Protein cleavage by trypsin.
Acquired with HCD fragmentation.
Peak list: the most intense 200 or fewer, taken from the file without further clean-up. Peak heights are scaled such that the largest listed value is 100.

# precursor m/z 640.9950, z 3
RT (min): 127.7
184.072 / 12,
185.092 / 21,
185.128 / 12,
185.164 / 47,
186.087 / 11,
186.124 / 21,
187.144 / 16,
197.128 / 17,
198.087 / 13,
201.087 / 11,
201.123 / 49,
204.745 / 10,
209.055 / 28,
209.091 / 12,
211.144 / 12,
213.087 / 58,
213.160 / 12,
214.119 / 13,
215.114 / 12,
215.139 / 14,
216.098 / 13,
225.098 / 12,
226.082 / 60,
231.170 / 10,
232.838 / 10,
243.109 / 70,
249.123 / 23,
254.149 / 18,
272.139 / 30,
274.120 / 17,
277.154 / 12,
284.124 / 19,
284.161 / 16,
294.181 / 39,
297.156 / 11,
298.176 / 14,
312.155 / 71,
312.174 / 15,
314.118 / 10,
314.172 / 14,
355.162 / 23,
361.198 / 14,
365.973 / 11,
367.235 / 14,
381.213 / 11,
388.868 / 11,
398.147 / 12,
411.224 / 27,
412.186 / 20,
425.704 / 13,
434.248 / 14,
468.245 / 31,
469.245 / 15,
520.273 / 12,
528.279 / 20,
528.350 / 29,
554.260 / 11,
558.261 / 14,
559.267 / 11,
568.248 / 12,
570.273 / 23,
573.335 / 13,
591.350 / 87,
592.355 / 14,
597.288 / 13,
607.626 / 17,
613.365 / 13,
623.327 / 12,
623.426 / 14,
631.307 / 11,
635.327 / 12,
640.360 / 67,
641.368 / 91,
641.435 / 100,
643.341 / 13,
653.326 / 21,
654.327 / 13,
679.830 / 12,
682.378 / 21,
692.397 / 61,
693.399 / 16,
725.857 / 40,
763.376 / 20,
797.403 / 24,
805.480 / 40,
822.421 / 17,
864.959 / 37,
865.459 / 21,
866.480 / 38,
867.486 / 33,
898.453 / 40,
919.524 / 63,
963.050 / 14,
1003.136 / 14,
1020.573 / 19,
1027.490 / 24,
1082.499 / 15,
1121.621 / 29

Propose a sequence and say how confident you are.
NQPDVVM(ox)TTNITPSIFK (very high, 99%)

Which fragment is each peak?
a2 at 215.114, b2-H2O at 225.098, b2-NH3 at 226.082, b2 at 243.109, y2-NH3 at 277.154, y2 at 294.181, PSI internal at 298.176, PDV internal at 312.155, DVV internal at 314.172, PDVV internal at 411.224, b5 at 554.260, PDVVM(ox) internal at 558.261, y5-H2O at 573.335, y5 at 591.350, y5 iso1 at 592.355, precursor-NH3 3+ at 635.327, b6 at 653.326, b6 iso1 at 654.327, y6 at 692.397, y6 iso1 at 693.399, y7 at 805.480, y8 at 919.524, y9 at 1020.573, y10 at 1121.621

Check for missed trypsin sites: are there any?
None.

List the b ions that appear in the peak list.
b2, b5 and b6.

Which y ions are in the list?
y2, y5, y6, y7, y8, y9 and y10.